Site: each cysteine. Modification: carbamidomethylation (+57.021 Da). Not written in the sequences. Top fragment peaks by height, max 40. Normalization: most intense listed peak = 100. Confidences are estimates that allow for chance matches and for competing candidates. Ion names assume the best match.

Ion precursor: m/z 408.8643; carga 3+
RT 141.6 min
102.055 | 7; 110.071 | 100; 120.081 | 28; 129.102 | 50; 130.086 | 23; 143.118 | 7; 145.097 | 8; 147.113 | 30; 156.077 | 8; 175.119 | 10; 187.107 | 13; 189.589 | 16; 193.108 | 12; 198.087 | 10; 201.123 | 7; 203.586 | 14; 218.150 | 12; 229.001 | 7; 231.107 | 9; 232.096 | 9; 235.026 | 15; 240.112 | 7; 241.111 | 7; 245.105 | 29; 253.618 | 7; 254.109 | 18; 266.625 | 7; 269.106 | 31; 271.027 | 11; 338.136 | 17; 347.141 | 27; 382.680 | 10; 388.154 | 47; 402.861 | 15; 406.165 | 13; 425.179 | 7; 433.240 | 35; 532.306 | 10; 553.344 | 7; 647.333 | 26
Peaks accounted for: 147.113 y1, 218.150 y2, 433.240 y5, 532.306 y6, 647.333 y7, 269.106 b2, 406.165 b3, 203.586 b3^2, 254.109 b4^2, 347.141 b6^2, 129.102 y1-18, 130.086 y1-17, 201.123 y2-17, 388.154 b3-18, 245.105 b4-18^2, 338.136 b6-18^2, 241.111 a2, 402.861 p-18^3, 425.179 int HTAD, 110.071 imm(H)
Top hit: HMHTADVGGTAK
Confidence: near certain, 99%
Competing matches: none in contention
Molecular formula: C50H81N17O17S
Monoisotopic mass: 1223.5717 Da
Share of listed intensity explained: 71%
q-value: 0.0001
Residues the ladder does not order: H1-M2, G8-T10

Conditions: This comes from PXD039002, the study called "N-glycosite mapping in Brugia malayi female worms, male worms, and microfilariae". The biological material was derived from Brugia malayi. Experimental condition: material: whole worms; time: adult male; treatment: PNGase F deglycosylation in 18O water; extract: total tryptic peptides (no enrichment). Protease: trypsin. The experiment used Q Exactive as its mass spectrometer.